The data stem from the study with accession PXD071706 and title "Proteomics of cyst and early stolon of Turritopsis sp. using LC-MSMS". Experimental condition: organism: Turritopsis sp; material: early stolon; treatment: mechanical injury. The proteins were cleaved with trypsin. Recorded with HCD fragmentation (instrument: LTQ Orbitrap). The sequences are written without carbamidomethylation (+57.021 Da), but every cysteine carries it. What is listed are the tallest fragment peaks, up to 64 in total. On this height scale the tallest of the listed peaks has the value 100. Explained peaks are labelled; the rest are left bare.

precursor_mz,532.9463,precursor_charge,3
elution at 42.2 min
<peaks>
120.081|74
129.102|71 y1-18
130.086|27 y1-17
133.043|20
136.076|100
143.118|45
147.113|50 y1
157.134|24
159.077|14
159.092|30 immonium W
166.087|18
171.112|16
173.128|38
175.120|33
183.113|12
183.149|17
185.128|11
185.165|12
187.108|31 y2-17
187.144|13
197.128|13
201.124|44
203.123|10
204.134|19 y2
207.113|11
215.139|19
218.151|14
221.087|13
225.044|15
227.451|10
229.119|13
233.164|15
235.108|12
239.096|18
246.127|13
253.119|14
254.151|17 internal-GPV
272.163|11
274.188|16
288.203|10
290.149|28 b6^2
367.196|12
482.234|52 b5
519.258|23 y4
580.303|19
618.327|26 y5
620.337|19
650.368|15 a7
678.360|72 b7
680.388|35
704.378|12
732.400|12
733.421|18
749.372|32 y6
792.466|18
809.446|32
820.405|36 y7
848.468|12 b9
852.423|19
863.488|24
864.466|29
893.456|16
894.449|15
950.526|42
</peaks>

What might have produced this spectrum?
HISSGPVVAMVWEGK 0.99

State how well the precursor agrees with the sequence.
From the calculated m/z, 532.9449, an error of +2.5 ppm follows.